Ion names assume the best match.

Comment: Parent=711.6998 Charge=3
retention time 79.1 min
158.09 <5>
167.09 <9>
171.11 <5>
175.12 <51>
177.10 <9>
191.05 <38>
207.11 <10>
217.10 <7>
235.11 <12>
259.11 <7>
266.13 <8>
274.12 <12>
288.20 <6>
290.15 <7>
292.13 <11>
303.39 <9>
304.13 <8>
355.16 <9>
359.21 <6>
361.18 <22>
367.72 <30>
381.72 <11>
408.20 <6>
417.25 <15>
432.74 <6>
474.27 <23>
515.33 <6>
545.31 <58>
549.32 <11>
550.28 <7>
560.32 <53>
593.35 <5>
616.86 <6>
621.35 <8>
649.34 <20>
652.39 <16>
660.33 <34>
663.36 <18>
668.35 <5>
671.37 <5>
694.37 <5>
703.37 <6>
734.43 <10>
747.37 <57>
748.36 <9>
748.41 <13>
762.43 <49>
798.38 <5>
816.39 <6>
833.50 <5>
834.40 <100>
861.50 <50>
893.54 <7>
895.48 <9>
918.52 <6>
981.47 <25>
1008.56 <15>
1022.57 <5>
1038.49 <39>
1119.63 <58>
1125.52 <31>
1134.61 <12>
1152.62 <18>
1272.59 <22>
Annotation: y1-NH3 = 158.09, b2 = 171.11, y1 = 175.12, int. FS-CO = 207.11, int. FS-H2O = 217.10, int. FS = 235.11, int. FSG-H2O = 274.12, y2 = 290.15, int. FSG = 292.13, y3 = 361.18, b7^2 = 381.72, int. H(+57.02)NV = 408.20, y4 = 474.27, y5 = 545.31, b5 = 549.32, y6 = 660.33, b6 = 663.36, a7 = 734.43, y7 = 747.37, b7 = 762.43, y8-H2O = 816.39, a8 = 833.50, y8 = 834.40, b8 = 861.50, y9 = 981.47, b9 = 1008.56, y10 = 1038.49, y11 = 1125.52, b11-H2O = 1134.61, b11 = 1152.62, y12 = 1272.59
Candidate peptides:
  IGAIH(+57.02)NVVFSGFSSDALADR - 0.65
  (+57.02)-IGAIHNVVFSGFSSDALADR - 0.05
The doubt is over which residue is modified.
Neutral mass: 2132.078 Da

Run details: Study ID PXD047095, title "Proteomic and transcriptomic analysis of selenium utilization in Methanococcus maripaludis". Source species: Methanococcus maripaludis. Cleavage enzyme: trypsin. Data were collected with HCD fragmentation on Q Exactive.